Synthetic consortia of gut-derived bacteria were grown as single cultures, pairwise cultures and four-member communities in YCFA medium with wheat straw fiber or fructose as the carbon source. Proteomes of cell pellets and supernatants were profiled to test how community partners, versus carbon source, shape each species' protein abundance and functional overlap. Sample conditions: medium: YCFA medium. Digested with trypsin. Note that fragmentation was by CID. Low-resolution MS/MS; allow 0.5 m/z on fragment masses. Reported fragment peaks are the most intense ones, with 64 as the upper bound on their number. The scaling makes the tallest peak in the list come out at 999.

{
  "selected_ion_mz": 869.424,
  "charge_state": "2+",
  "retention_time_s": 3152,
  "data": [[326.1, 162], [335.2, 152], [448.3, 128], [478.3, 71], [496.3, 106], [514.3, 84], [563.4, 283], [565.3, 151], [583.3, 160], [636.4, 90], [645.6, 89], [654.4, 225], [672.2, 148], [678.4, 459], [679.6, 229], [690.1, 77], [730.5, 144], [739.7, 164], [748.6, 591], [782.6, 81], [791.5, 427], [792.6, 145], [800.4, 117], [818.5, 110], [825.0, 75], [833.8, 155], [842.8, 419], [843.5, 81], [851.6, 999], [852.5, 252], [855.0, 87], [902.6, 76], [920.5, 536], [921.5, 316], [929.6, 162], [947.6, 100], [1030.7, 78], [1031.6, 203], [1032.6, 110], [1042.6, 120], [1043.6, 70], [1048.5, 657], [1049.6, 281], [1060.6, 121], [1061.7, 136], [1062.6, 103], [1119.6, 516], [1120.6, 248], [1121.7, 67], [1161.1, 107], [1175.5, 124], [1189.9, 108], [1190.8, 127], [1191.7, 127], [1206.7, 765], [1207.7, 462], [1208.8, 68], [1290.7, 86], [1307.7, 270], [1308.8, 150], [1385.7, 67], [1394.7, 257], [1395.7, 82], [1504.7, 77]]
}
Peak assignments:
335.2: y3
448.3: y4
514.3: b5-H2O
563.4: y5
645.6: y12-H2O 2+
654.4: y12 2+
678.4: y6
679.6: y6 iso1
748.6: y14 2+
791.5: y7
792.6: y7 iso1
800.4: b8-H2O
818.5: b8
902.6: y8-H2O
920.5: y8
921.5: y8 iso1
947.6: b9
1030.7: y9-H2O
1042.6: b10-H2O
1048.5: y9
1049.6: y9 iso1
1060.6: b10
1119.6: y10
1120.6: y10 iso1
1175.5: b11
1206.7: y11
1207.7: y11 iso1
1290.7: b12 or y12-NH3
1307.7: y12
1308.8: y12 iso1
1385.7: b13-H2O
1394.7: y13
1395.7: y13 iso1
1504.7: b14
Assignment: ELTSTSAQELDDLTSK (near certain, 99%)
Modified residues: none
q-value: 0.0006
Protein: Glycerol-3-phosphate dehydrogenase (SAMN02745229_00329, A0A1M5QI89)
Protein positions: 275-290
Protein's organism: Butyrivibrio fibrisolvens
Precursor neutral mass: 1736.833 Da
Order taken from the database: E1-L2, S15-K16